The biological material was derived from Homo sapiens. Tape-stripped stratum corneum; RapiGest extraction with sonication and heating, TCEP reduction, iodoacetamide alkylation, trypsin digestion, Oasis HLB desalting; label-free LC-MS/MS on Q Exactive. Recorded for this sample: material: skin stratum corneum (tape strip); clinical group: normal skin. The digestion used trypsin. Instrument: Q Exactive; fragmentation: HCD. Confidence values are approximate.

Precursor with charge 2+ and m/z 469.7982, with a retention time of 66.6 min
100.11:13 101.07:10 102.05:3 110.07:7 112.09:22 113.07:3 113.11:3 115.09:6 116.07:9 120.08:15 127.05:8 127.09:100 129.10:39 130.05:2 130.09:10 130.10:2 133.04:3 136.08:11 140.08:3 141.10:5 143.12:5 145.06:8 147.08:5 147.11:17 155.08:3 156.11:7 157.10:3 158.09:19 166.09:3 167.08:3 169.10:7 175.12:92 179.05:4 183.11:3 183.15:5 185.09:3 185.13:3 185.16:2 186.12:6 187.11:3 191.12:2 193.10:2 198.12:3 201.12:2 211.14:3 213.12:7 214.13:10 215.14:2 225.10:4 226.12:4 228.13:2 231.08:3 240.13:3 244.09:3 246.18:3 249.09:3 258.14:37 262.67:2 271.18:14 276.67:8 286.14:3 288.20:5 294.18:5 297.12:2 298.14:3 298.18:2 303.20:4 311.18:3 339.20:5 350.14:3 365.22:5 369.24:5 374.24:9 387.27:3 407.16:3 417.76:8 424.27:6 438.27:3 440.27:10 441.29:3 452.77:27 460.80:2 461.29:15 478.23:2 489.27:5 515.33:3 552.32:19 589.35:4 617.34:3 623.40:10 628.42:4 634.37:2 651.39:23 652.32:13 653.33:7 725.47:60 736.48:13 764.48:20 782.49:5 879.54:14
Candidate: [+57.0215]-RPLQVLR
Match probability: 80%
Observed mass: 937.582 Da
Peak labels: 175.12 y(1), 288.20 y(2), 387.27 y(3), 515.33 y(4), 628.42 y(5), 725.47 y(6), 214.13 b(1), 311.18 b(2), 424.27 b(3), 552.32 b(4), 276.67 b(4)^2, 651.39 b(5), 764.48 b(6), 158.09 y(1)-NH3, 271.18 y(2)-NH3, 634.37 b(5)-NH3, 623.40 a(5), 736.48 a(6), 460.80 p-H2O^2, 461.29 p-NH3^2, 339.20 PLQ internal, 438.27 PLQV internal, 101.07 Imm-Q, 112.09 Imm-R-NH3